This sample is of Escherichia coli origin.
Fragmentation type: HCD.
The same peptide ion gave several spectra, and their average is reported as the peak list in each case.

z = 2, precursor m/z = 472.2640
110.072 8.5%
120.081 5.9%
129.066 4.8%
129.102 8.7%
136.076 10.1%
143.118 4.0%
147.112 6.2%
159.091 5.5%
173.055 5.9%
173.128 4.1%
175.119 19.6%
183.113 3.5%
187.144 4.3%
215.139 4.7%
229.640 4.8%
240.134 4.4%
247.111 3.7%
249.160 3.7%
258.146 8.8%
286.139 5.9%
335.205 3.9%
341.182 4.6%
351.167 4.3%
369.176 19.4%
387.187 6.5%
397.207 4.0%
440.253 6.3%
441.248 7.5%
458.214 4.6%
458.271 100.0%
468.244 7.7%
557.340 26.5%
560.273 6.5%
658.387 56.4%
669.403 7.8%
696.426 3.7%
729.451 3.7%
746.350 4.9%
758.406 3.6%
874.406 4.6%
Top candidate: N(deam)GLTVPVSR (0.99)
Calculated monoisotopic mass: 942.5134 Da
Matched intensity: 67%
Protein match: Transcriptional regulatory protein BtsR (btsR, P0AFT5)
Species: Escherichia coli
Order not fixed by the main ion series: N1-G2, P6-S8
Ion assignments: 175.119 = y1 +R, 458.271 = y4 +PVS, 229.640 = y4++, 557.340 = y5 +V, 658.387 = y6 +T, 173.055 = b2 +N(deam)G, 286.139 = b3 +L, 387.187 = b4 +T, 441.248 = y4-NH3, 369.176 = b4-H2O, 468.244 = b5-H2O, 258.146 = a3, 187.144 = int. LT-CO, 215.139 = int. LT